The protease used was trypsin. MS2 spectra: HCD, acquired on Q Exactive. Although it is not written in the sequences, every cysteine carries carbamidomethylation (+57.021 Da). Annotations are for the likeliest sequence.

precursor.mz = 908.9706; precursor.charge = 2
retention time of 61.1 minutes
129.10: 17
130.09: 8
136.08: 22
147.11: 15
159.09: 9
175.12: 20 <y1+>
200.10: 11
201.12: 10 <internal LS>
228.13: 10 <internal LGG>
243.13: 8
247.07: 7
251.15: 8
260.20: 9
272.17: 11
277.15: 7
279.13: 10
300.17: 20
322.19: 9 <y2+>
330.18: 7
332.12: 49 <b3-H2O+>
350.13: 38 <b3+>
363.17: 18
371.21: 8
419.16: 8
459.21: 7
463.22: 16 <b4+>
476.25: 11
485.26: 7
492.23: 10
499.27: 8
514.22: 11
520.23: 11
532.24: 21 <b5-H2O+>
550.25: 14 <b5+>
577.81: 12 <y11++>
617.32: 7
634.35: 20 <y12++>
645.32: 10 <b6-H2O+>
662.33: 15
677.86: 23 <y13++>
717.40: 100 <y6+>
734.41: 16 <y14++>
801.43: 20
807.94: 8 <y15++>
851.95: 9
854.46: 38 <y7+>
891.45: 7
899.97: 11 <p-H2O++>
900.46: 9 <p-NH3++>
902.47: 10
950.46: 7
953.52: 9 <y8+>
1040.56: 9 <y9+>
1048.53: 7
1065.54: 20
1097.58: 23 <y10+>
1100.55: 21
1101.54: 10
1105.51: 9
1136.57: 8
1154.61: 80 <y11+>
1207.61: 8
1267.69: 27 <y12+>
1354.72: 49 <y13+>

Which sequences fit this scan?
DSFLSLGGSVHPGQIFR, probability 99%